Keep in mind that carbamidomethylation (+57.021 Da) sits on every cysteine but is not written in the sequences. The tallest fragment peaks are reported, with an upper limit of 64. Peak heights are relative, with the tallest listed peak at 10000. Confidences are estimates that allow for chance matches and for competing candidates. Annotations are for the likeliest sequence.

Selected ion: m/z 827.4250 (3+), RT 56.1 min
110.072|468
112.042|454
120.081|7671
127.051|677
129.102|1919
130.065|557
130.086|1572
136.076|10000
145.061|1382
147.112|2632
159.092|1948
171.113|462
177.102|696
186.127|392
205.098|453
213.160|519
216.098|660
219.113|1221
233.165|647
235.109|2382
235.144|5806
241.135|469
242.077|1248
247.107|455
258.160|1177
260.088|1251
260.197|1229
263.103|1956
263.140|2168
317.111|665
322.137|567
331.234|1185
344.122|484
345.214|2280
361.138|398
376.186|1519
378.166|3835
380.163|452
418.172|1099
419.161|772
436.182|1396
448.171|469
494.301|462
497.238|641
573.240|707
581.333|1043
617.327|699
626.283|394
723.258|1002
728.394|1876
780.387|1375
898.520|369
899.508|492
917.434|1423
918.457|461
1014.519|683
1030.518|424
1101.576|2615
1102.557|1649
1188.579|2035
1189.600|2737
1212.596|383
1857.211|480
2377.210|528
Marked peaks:
y1: 147.11
y3: 345.21
y6: 617.33
y7: 780.39
y8: 917.43
y9: 1030.52
y10: 1101.58
b2: 263.14
b3: 378.17
y1-H2O: 129.10
y1-NH3: 130.09
y11-NH3: 1212.60
a2: 235.14
int. VA: 171.11
int. IV: 213.16
int. NT: 216.10
int. DF-CO: 235.11
int. DF: 263.10
int. DFI: 376.19
int. YSNA: 436.18
imm(H): 110.07
imm(F): 120.08
imm(Y): 136.08
Interpretation: YVDFIVANTDLQALHYSNAPTK
Assignment confidence: 90%
Competing matches: none
Molecular formula: C113H170N28O35
Bond coverage: 9 of 21
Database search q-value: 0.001
Neutral mass: 2479.253 Da
Probably mixed in: GSDGFSSDAVFSYAIK [z=2] - b2 145.06, b3 260.09, y2 260.20, b4 317.11, y3 331.23, y4 494.30, y5 581.33, y6 728.39

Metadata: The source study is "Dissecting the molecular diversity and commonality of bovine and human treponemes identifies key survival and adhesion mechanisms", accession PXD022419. Recorded for this sample: organism: Treponema pedis; material: cell pellet. Protein cleavage by trypsin. Instrument: Q Exactive.